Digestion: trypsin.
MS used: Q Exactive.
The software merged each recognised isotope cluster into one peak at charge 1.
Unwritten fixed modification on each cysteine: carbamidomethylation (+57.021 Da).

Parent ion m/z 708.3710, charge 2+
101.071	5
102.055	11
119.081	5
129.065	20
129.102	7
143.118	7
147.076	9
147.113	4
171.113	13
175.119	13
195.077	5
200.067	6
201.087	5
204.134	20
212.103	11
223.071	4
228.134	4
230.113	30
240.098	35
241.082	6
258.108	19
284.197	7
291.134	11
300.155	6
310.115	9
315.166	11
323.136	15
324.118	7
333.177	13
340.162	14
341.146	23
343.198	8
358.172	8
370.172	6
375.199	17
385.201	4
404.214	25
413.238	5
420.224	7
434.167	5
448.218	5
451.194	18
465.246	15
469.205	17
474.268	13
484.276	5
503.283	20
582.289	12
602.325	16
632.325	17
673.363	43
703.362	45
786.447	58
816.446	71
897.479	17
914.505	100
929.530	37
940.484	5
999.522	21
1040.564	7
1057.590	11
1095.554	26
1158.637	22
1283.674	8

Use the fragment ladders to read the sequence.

Precursor m/z 708.3710 at 2+ works out to 1414.727 Da neutral mass.

In the y series, reading runs from the C-terminus and begins at water plus a proton (19.018):
y1 147.113: +128.095 = K
y2 204.134: +57.021 = G
y3 333.177: +129.043 = E
y4 404.214: +71.037 = A
y5 503.283: +99.069 = V
y6 632.325: +129.042 = E
y7 703.362: +71.037 = A
y8 816.446: +113.084 = L/I
y9 929.530: +113.084 = L/I
y10 1057.590: +128.060 = Q
y11 1158.637: +101.047 = T
From the last y ion to the whole peptide (MH+): 257.10 = a gap, perhaps A + W, or C(+57.02) + P, or E + Q

What the steps support is <gap 257.10>TQLLAEVAEGK; they leave the rest open. I and L are not distinguished.

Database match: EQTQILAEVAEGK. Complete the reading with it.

EQ accounts for the 257.10 gap (calc. 257.101).
The whole peptide comes to 1414.730 Da, against 1414.727 measured.

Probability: 99%
Labelled peaks:
101.071 → immonium Q
102.055 → a1
129.102 → y1-H2O
143.118 → internal VA-CO
147.113 → y1
171.113 → internal VA
201.087 → internal AE
204.134 → y2
230.113 → a2
240.098 → b2-H2O
241.082 → b2-NH3
258.108 → b2
300.155 → internal AEV
315.166 → y3-H2O
333.177 → y3
340.162 → internal QTQ-H2O
341.146 → b3-H2O
343.198 → internal TQI
358.172 → internal QTQ
404.214 → y4
413.238 → internal LAEV
469.205 → b4-H2O
503.283 → y5
582.289 → b5-H2O
632.325 → y6
703.362 → y7
816.446 → y8
929.530 → y9
1040.564 → y10-NH3
1057.590 → y10
1158.637 → y11